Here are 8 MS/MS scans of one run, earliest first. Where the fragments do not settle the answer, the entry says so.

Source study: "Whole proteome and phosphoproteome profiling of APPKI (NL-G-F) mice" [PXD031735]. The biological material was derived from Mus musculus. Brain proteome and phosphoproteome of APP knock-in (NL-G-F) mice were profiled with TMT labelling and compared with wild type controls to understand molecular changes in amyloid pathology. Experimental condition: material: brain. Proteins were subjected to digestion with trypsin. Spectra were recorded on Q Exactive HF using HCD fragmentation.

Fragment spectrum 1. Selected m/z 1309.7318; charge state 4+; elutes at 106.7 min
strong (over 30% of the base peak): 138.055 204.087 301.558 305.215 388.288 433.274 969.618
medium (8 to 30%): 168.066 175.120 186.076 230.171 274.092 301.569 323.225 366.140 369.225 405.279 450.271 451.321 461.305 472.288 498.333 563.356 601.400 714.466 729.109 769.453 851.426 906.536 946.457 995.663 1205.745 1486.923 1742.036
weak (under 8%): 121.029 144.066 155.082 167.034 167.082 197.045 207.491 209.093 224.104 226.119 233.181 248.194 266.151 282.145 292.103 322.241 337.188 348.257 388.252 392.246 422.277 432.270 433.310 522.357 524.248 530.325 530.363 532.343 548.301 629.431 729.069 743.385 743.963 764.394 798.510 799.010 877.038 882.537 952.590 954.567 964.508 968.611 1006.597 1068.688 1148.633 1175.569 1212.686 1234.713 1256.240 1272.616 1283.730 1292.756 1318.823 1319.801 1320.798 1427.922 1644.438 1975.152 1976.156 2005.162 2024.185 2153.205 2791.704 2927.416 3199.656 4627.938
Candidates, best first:
1) (tmtpro)-QPPAALIK(tmtpro)PASS(ph)PPSQSASPVK(tmtpro)PPS(ph)PGTPALHVPAK(tmtpro)PPR selected as M+1: 0.35
2) (tmtpro)-QPPAALIK(tmtpro)PASSPPSQSAS(ph)PVK(tmtpro)PPS(ph)PGTPALHVPAK(tmtpro)PPR selected as M+1: 0.15
3) (tmtpro)-QPPAALIK(tmtpro)PAS(ph)SPPSQSASPVK(tmtpro)PPS(ph)PGTPALHVPAK(tmtpro)PPR selected as M+1: 0.10
4) (tmtpro)-QPPAALIK(tmtpro)PASSPPSQS(ph)ASPVK(tmtpro)PPS(ph)PGTPALHVPAK(tmtpro)PPR selected as M+1: 0.05
Fragment annotation (top candidate):
m/z 175.120: y1
m/z 369.225: y3
m/z 969.618: y6
m/z 1068.688: y7
m/z 1205.745: y8
m/z 1318.823: y9
m/z 1486.923: y11
m/z 743.963: y11^2
m/z 1742.036: y14
m/z 433.274: b1
m/z 530.325: b2
m/z 769.453: b5
m/z 882.537: b6
m/z 1427.922: b8
m/z 714.466: b8^2
m/z 798.510: b10^2
m/z 952.590: y6-NH3
m/z 954.567: y16-H3PO4^2
m/z 2005.162: y17-H3PO4
m/z 1644.438: y27-H3PO4^2
m/z 405.279: a1
m/z 266.151: int PPA
m/z 282.145: int PPS
m/z 337.188: int PPAA
m/z 450.271: int PPAAL
m/z 563.356: int PPAALI
m/z 601.400: int K(tmtpro)PA
m/z 629.431: int PVK(tmtpro)
m/z 305.215: cleaved tag
m/z 799.010: b10^2 iso1

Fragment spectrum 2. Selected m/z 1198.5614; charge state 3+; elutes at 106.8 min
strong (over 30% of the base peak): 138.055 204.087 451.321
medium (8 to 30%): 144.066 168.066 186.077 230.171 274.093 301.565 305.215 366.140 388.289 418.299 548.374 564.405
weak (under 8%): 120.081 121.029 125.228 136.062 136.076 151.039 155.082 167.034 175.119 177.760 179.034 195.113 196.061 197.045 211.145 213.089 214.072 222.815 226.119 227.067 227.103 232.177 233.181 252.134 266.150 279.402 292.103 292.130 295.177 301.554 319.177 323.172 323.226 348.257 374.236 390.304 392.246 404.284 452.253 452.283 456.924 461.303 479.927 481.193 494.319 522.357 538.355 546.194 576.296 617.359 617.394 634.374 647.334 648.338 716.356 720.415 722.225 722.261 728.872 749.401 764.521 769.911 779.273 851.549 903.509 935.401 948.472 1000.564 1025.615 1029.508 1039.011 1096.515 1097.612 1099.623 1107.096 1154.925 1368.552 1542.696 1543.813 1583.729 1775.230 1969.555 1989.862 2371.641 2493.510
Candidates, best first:
1) (tmtpro)-SS(ph)DAPFGHQFSEEAAGPLS(ph)DPPPEEPK(tmtpro) selected as M+2: 0.55
2) (tmtpro)-SS(ph)DAPFGHQFS(ph)EEAAGPLSDPPPEEPK(tmtpro) selected as M+2: 0.15
3) (tmtpro)-SSDAPFGHQFS(ph)EEAAGPLS(ph)DPPPEEPK(tmtpro) selected as M+2: 0.05
Fragment annotation (top candidate):
m/z 451.321: y1
m/z 548.374: y2
m/z 903.509: y5
m/z 452.253: y5^2
m/z 1000.564: y6
m/z 1097.612: y7
m/z 392.246: b1
m/z 576.296: b3-H3PO4
m/z 647.334: b4-H3PO4
m/z 948.472: b7-H3PO4
m/z 120.081: imm(F)
m/z 305.215: cleaved tag
m/z 648.338: b4-H3PO4 iso1

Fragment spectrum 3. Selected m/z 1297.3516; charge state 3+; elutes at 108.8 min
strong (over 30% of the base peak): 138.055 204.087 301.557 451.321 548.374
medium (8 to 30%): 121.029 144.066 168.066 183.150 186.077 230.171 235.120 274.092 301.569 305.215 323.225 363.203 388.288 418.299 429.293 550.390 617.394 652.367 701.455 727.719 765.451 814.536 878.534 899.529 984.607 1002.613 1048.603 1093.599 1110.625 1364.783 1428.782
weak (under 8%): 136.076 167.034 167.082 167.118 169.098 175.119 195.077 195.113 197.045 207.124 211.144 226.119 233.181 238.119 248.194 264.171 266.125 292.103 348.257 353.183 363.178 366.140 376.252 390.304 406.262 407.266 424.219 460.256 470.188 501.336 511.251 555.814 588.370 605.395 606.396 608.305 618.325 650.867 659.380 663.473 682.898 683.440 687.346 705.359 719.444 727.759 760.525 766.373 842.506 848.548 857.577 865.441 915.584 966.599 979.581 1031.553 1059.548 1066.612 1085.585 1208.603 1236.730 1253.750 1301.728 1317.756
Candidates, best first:
1) (tmtpro)-LM(ox)SLLTSPHQPPPPPPASASPSAVPNGPQS(ph)PK(tmtpro) selected as M+1: 0.90
Share of listed intensity explained: 38%
Bonds covered: 11 of 31
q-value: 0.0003
Order taken from the database: M2-S3, P8-H9, P11-V24, P25-S30
Fragment annotation:
m/z 451.321: y1
m/z 548.374: y2
m/z 1208.603: y8
m/z 418.299: b1
m/z 652.367: b3
m/z 765.451: b4
m/z 878.534: b5
m/z 979.581: b6
m/z 1066.612: b7
m/z 650.867: b9^2
m/z 1428.782: b10
m/z 617.394: y3-H3PO4
m/z 842.506: y5-H3PO4
m/z 899.529: y6-H3PO4
m/z 1110.625: y8-H3PO4
m/z 555.814: y8-H3PO4^2
m/z 501.336: b2-CH4SO
m/z 588.370: b3-CH4SO
m/z 701.455: b4-CH4SO
m/z 814.536: b5-CH4SO
m/z 915.584: b6-CH4SO
m/z 1002.613: b7-CH4SO
m/z 1048.603: b7-H2O
m/z 1236.730: b9-CH4SO
m/z 1364.783: b10-CH4SO
m/z 390.304: a1
m/z 353.183: int PPAS
m/z 363.178: int PHQ
m/z 363.203: int PPPA
m/z 424.219: int PPASA
m/z 460.256: int PPPPA
m/z 511.251: int PPASAS
m/z 305.215: cleaved tag

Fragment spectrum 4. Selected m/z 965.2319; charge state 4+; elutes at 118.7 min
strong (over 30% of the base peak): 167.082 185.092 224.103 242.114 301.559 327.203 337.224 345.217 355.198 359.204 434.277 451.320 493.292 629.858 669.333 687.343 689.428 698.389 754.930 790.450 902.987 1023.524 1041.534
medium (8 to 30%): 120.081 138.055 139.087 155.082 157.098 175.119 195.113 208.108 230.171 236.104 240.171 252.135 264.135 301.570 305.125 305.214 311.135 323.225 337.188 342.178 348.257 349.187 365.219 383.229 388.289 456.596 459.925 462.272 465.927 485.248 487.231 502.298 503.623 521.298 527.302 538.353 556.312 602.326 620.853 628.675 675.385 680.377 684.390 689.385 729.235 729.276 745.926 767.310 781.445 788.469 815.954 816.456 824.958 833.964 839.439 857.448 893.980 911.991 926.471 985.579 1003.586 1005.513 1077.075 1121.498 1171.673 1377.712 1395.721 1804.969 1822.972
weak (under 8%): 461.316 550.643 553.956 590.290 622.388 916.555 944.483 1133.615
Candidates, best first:
1) (tmtpro)-RLN(deam)NLS(ph)PAS(ph)HLASSSPPPGLPSGLPSGLPSGSPSR selected as M+1: 0.90
Share of listed intensity explained: 43%
Bonds covered: 12 of 34
Order taken from the database: L2-N3, N4-L5, S6-L20, P21-L24, G27-L28, G31-S32, P33-S34
Fragment annotation:
m/z 175.119: y1
m/z 359.204: y3
m/z 252.135: y5^2
m/z 590.290: y6
m/z 687.343: y7
m/z 857.448: y9
m/z 944.483: y10
m/z 1041.534: y11
m/z 1395.721: y15
m/z 461.316: b1
m/z 689.428: b3
m/z 345.217: b3^2
m/z 916.555: b5
m/z 342.178: y3-NH3
m/z 485.248: y5-H2O
m/z 669.333: y7-H2O
m/z 839.439: y9-H2O
m/z 926.471: y10-H2O
m/z 1023.524: y11-H2O
m/z 1377.712: y15-H2O
m/z 985.579: b6-H3PO4
m/z 493.292: b6-H3PO4^2
m/z 224.103: int PSG-H2O
m/z 242.114: int PSG
m/z 349.187: int PPPG
m/z 355.198: int GLPS
m/z 365.219: int PPGL
m/z 462.272: int PPPGL
m/z 305.214: cleaved tag

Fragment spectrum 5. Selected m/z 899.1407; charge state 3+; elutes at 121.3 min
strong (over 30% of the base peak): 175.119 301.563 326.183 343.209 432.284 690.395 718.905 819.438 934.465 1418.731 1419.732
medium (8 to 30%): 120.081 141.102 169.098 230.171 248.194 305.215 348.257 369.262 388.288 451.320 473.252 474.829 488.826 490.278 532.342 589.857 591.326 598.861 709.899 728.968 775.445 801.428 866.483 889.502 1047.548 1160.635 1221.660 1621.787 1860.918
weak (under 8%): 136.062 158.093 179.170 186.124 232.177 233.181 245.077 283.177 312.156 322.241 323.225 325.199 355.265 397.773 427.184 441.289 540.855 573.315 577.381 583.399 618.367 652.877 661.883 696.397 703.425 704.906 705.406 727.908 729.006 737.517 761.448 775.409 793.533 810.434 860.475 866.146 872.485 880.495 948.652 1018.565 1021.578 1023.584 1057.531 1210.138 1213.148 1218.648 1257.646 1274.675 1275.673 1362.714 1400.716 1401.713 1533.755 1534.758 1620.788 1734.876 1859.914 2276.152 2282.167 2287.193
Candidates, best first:
1) (tmtpro)-K(tmtpro)GS(ph)ISDGSNILDEVTFPAR selected as M+1: 0.98
Share of listed intensity explained: 67%
Bonds covered: 15 of 18
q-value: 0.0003
Order taken from the database: S3-I4, G7-S8, P17-A18
Fragment annotation:
m/z 175.119: y1
m/z 343.209: y3
m/z 490.278: y4
m/z 591.326: y5
m/z 690.395: y6
m/z 819.438: y7
m/z 934.465: y8
m/z 1047.548: y9
m/z 1160.635: y10
m/z 1274.675: y11
m/z 1418.731: y13
m/z 1533.755: y14
m/z 1620.788: y15
m/z 737.517: b1
m/z 369.262: b1^2
m/z 397.773: b2^2
m/z 158.093: y1-NH3
m/z 325.199: y3-H2O
m/z 326.183: y3-NH3
m/z 473.252: y4-NH3
m/z 573.315: y5-H2O
m/z 801.428: y7-H2O
m/z 1257.646: y11-NH3
m/z 1400.716: y13-H2O
m/z 1401.713: y13-NH3
m/z 1859.914: y18-H3PO4
m/z 432.284: b3-H3PO4^2
m/z 488.826: b4-H3PO4^2
m/z 532.342: b5-H3PO4^2
m/z 589.857: b6-H3PO4^2
m/z 618.367: b7-H3PO4^2
m/z 661.883: b8-H3PO4^2
m/z 718.905: b9-H3PO4^2
m/z 775.445: b10-H3PO4^2
m/z 889.502: b12-H3PO4^2
m/z 866.146: prec-H3PO4^3
m/z 141.102: int PA-CO
m/z 169.098: int PA
m/z 245.077: int DE
m/z 120.081: imm(F)
m/z 305.215: cleaved tag
m/z 866.483: prec-H3PO4^3 iso1
m/z 1275.673: y11 iso1
m/z 1419.732: y13 iso1
m/z 1534.758: y14 iso1
m/z 1621.787: y15 iso1
m/z 1860.918: y18-H3PO4 iso1

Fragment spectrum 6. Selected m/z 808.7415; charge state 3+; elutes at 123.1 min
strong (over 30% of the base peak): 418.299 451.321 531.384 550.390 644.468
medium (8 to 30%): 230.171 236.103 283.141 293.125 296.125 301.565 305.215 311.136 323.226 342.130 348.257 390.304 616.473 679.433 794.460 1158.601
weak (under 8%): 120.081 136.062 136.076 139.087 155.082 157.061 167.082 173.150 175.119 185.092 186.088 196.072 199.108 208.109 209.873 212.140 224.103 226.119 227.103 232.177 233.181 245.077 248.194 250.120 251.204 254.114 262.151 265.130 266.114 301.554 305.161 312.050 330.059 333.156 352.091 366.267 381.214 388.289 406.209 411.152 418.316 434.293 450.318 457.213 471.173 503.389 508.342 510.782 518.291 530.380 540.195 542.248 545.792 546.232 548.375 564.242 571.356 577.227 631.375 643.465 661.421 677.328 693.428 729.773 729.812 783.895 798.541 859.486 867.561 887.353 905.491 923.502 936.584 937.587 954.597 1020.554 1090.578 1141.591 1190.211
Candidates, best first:
1) (tmtpro)-LLLPGSS(ph)PSS(ph)PEDEVK(tmtpro) selected as M+1: 0.60
2) (tmtpro)-LLLPGSS(ph)PS(ph)SPEDEVK(tmtpro) selected as M+1: 0.20
3) (tmtpro)-LLLPGS(ph)SPSS(ph)PEDEVK(tmtpro) selected as M+1: 0.10
4) (tmtpro)-LLLPGSSPS(ph)S(ph)PEDEVK(tmtpro) selected as M+1: 0.05
Fragment annotation (top candidate):
m/z 451.321: y1
m/z 550.390: y2
m/z 679.433: y3
m/z 794.460: y4
m/z 923.502: y5
m/z 1020.554: y6
m/z 510.782: y6^2
m/z 418.299: b1
m/z 531.384: b2
m/z 644.468: b3
m/z 798.541: b5
m/z 434.293: y1-NH3
m/z 661.421: y3-H2O
m/z 905.491: y5-H2O
m/z 867.561: b6-H2O
m/z 954.597: b7-H3PO4
m/z 390.304: a1
m/z 503.389: a2
m/z 616.473: a3
m/z 155.082: int PG
m/z 167.082: int PS-H2O
m/z 185.092: int PS
m/z 199.108: int PE-CO
m/z 227.103: int PE
m/z 245.077: int ED
m/z 342.130: int PED
m/z 352.091: int SS(ph)P
m/z 471.173: int PEDE
m/z 305.215: cleaved tag

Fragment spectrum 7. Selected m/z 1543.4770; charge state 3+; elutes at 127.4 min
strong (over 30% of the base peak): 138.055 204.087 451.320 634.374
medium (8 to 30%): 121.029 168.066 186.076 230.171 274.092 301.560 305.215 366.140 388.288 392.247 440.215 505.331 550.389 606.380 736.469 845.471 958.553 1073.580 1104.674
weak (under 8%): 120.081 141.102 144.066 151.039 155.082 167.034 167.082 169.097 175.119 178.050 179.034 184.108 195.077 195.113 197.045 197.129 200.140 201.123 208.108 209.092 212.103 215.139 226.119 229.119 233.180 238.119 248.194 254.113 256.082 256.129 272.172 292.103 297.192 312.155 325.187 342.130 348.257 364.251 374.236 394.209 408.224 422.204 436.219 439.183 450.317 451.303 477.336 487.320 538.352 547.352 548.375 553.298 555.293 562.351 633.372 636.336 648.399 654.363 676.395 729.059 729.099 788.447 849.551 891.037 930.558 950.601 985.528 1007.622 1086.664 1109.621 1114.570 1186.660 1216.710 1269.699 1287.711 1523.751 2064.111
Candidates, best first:
1) (tmtpro)-SIEPGGIDITLSSSLPQAGDS(ph)PPEDNK(tmtpro)EPGTLWVK(tmtpro) selected as M+1: 0.50
2) (tmtpro)-SIEPGGIDITLS(ph)SSLPQAGDSPPEDNK(tmtpro)EPGTLWVK(tmtpro) selected as M+1: 0.20
3) (tmtpro)-SIEPGGIDITLSS(ph)SLPQAGDSPPEDNK(tmtpro)EPGTLWVK(tmtpro) selected as M+1: 0.15
4) (tmtpro)-SIEPGGIDITLSSS(ph)LPQAGDSPPEDNK(tmtpro)EPGTLWVK(tmtpro) selected as M+1: 0.15
Fragment annotation (top candidate):
m/z 451.320: y1
m/z 550.389: y2
m/z 736.469: y3
m/z 849.551: y4
m/z 950.601: y5
m/z 1007.622: y6
m/z 1104.674: y7
m/z 1109.621: y14^2
m/z 392.247: b1
m/z 505.331: b2
m/z 634.374: b3
m/z 788.447: b5
m/z 845.471: b6
m/z 958.553: b7
m/z 1073.580: b8
m/z 1186.660: b9
m/z 1287.711: b10
m/z 1086.664: y7-H2O
m/z 487.320: b2-H2O
m/z 1269.699: b10-H2O
m/z 364.251: a1
m/z 477.336: a2
m/z 606.380: a3
m/z 930.558: a7
m/z 212.103: int PGG
m/z 238.119: int PGT-H2O
m/z 256.129: int PGT
m/z 325.187: int PGGI
m/z 342.130: int PED
m/z 439.183: int PPED
m/z 440.215: int PGGID
m/z 553.298: int PGGIDI
m/z 555.293: int PGTLW
m/z 654.363: int PGTLWV
m/z 676.395: int NK(tmtpro)E
m/z 985.528: int PPEDNK(tmtpro)
m/z 305.215: cleaved tag

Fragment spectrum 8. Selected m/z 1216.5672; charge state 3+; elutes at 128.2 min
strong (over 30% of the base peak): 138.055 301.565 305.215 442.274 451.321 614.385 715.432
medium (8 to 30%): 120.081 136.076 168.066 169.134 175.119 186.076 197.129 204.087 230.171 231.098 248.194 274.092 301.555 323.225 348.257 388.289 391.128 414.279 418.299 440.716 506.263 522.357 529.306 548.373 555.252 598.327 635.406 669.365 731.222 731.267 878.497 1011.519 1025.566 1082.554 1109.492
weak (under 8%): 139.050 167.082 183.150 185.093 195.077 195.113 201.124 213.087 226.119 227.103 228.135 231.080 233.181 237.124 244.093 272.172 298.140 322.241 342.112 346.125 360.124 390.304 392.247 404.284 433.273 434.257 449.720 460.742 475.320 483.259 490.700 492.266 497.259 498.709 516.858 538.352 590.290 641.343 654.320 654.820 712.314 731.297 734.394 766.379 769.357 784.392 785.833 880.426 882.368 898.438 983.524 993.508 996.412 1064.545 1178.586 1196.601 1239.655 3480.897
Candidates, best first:
1) (tmtpro)-HSS(ph)ADNLANEM(ox)TYITETEDVFYTYK(tmtpro) selected as M+1: 0.95
Share of listed intensity explained: 43%
Bonds covered: 13 of 24
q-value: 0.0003
Order taken from the database: S3-D5, A8-E10, T12-E18, D19-V20
Fragment annotation:
m/z 451.321: y1
m/z 614.385: y2
m/z 715.432: y3
m/z 878.497: y4
m/z 1025.566: y5
m/z 1239.655: y7
m/z 442.274: b1
m/z 529.306: b2
m/z 882.368: b5
m/z 996.412: b6
m/z 498.709: b6^2
m/z 1109.492: b7
m/z 555.252: b7^2
m/z 712.314: b10^2
m/z 785.833: b11^2
m/z 598.327: b3-H3PO4
m/z 669.365: b4-H3PO4
m/z 784.392: b5-H3PO4
m/z 898.438: b6-H3PO4
m/z 449.720: b6-H3PO4^2
m/z 1011.519: b7-H3PO4
m/z 506.263: b7-H3PO4^2
m/z 1082.554: b8-H3PO4
m/z 1196.601: b9-H3PO4
m/z 414.279: a1
m/z 346.125: int TED
m/z 391.128: int NEM(ox)
m/z 120.081: imm(F)
m/z 136.076: imm(Y)
m/z 305.215: cleaved tag